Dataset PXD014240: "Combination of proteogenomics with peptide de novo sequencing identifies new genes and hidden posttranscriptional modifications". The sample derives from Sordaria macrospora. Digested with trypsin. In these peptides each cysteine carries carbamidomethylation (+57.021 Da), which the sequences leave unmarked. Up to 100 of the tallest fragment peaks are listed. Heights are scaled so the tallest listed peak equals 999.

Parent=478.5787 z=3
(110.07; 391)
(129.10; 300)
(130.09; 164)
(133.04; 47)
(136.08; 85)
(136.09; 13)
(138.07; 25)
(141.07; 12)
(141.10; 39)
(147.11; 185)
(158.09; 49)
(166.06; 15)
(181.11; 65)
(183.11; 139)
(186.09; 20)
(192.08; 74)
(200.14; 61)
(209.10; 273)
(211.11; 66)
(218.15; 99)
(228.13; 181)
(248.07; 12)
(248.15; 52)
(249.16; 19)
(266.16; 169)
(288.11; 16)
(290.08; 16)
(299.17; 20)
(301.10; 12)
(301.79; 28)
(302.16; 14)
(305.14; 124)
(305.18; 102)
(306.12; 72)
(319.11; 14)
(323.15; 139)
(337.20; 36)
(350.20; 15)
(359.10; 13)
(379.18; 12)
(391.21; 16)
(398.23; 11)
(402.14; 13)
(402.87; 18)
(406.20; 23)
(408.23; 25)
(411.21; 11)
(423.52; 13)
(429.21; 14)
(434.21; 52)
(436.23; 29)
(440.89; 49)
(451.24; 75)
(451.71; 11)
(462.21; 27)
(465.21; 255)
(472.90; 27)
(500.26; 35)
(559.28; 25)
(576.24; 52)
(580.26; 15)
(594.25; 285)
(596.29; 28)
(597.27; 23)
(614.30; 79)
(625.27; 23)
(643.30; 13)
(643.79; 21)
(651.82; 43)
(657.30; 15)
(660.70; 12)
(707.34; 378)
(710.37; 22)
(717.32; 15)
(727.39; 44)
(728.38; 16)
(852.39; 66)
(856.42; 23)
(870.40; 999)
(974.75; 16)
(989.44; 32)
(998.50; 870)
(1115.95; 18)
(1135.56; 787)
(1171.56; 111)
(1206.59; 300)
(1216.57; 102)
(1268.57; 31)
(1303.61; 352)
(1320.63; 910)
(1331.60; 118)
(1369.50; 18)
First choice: INAHKYLECSAK - 0.99
Modifications: only the fixed ones; Intensity explained: 81%; Bond coverage: 11 of 11; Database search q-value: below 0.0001; Source protein: RHO1 protein (SMACR_06239, A0A8S8ZPP4); Residues: 152-163; Observed mass: 1432.714 Da
Peak identities: y1-H2O 129.10; y1-NH3 130.09; C(cam) immonium 133.04; Y immonium 136.08; y1 147.11; internal NA-CO 158.09; internal AH-CO 181.11; internal NA 186.09; a2 200.14; internal AH 209.10; b2-NH3 211.11; y2 218.15; b2 228.13; internal CS 248.07; internal HK 266.16; internal EC 290.08; b3 299.17; internal CSA-H2O 301.10; y3 305.18; internal CSA 319.11; internal NAH 323.15; internal AHK 337.20; y10^3+ 402.87; internal YLE 406.20; a4 408.23; b4 436.23; y11^3+ 440.89; internal NAHK 451.24; y4 465.21; prec-NH3^3+ 472.90; y9-H2O^2+ 559.28; y5-H2O 576.24; y5 594.25; y11-H2O^2+ 651.82; y6 707.34; b6-NH3 710.37; b6 727.39; y7-H2O 852.39; y7 870.40; y8 998.50; y9 1135.56; y10 1206.59; b10 1216.57; y11-NH3 1303.61; y11 1320.63